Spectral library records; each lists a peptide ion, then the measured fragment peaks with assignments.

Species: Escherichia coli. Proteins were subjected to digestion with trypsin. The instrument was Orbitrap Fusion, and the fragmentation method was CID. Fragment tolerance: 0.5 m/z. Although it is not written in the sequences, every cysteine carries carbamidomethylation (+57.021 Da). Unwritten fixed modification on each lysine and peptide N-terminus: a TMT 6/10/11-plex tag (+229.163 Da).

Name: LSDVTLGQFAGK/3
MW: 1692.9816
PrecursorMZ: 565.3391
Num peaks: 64
326.2 5 y4²⁺
376.2 30 y1
377.4 13
415.3 5
418.7 5 y6²⁺
420.6 5
421.0 5
429.5 3
429.9 3 b6²⁺
430.5 4
432.8 5
433.3 82 y2
434.2 10 y2 M+1
447.2 7
458.3 10 b7²⁺
463.2 9
464.2 7
472.6 6
486.1 5
504.3 59 y3
505.4 3 y3 M+1
521.5 14
522.2 19 b8²⁺
522.9 7
543.4 3
544.1 13
545.9 4
548.2 5
549.9 8
553.1 65
556.3 11
559.3 4
559.9 4
582.0 4
588.3 8
595.3 4
595.7 89 b9²⁺
596.3 31
596.9 5
597.6 4
606.7 18
607.2 9
618.3 7
622.8 10
623.7 14
631.3 100 b10²⁺
631.9 42
632.4 7
632.9 5
644.5 19 b4
645.3 6 b4 M+1
649.8 7
650.4 15
651.2 31
651.8 4
652.3 6
659.5 41
660.3 4
660.8 3
745.4 6 b5
829.4 7
858.5 9 b6
971.5 8
1043.5 10 b8
Chance of being right: 0.99

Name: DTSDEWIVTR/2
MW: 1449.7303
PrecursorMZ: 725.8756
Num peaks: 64
230.1 6
259.1 5 y2-NH3
273.1 4
345.3 17 b1
351.8 5
358.1 4 y3-NH3
482.2 6
538.8 5
630.3 4 b4-H2O
648.2 84 b4
649.2 16 b4 M+1
657.7 4
673.0 4
673.9 4
674.4 41 y5
675.2 7 y5 M+1
676.3 4
693.3 3
693.9 9
694.9 8
702.9 10
703.8 28
704.7 49
708.0 5
709.6 5
710.8 9
713.1 3
714.2 3
714.7 4
717.0 40 precursor-H2O²⁺
749.3 4
777.3 51 b5
778.2 5 b5 M+1
785.4 6 y6-H2O
790.3 4
803.4 100 y6
804.4 16 y6 M+1
805.4 4
900.3 5 y7-H2O
901.1 6
915.2 4
918.5 4 y7
935.5 6 a6
963.4 48 b6
964.5 9 b6 M+1
965.6 4
1000.4 4
1005.5 13 y8
1008.9 5
1009.6 8
1076.5 37 b7
1077.4 5 b7 M+1
1106.5 36 y9
1107.6 5 y9 M+1
1175.5 23 b8
1176.5 4 b8 M+1
1221.5 15
1248.5 3
1258.5 7 b9-H2O
1275.6 7
1276.5 10 b9
1292.5 84
1293.5 14
1294.6 9
Chance of being right: 0.99